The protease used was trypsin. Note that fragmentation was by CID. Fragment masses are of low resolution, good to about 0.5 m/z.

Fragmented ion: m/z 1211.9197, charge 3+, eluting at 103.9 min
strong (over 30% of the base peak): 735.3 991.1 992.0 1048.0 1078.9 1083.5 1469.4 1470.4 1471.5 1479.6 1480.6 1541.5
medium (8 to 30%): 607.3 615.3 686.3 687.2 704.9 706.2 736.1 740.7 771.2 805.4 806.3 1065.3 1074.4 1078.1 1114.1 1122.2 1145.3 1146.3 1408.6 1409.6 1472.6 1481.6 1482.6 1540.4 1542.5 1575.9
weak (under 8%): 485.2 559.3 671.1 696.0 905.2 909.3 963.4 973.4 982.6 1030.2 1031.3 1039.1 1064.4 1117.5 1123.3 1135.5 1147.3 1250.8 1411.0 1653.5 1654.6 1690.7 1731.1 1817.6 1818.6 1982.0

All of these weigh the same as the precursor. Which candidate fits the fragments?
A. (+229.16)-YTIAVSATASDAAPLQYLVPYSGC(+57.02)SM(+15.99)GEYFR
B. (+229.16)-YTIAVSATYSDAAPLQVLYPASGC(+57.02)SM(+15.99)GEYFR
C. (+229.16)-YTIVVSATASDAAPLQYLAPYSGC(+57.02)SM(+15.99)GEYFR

Answer: C, (+229.16)-YTIVVSATASDAAPLQYLAPYSGC(+57.02)SM(+15.99)GEYFR. b and y ion matches: 9 for A, 11 for B and 22 for C.

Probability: 0.99
Fragment annotation: 485.2 [y3] | 607.3 [b3] | 671.1 [y5] | 704.9 [b12²⁺] | 706.2 [b4] | 735.3 [y12²⁺] | 771.2 [y13²⁺] | 805.4 [b5] | 806.3 [b5 13C] | 905.2 [y7] | 963.4 [b7] | 991.1 [b17²⁺] | 1048.0 [b18²⁺] | 1064.4 [b8] | 1065.3 [y8] | 1074.4 [b19-H2O²⁺ or b19-NH3²⁺] | 1078.1 [y18²⁺] | 1083.5 [b19²⁺] | 1117.5 [b9-H2O] | 1122.2 [y9] | 1123.3 [y9 13C] | 1135.5 [b9] | 1408.6 [b12 or b25²⁺] | 1469.4 [y12] | 1479.6 [b13] | 1480.6 [b13 13C] | 1540.4 [y13] | 1653.5 [y14]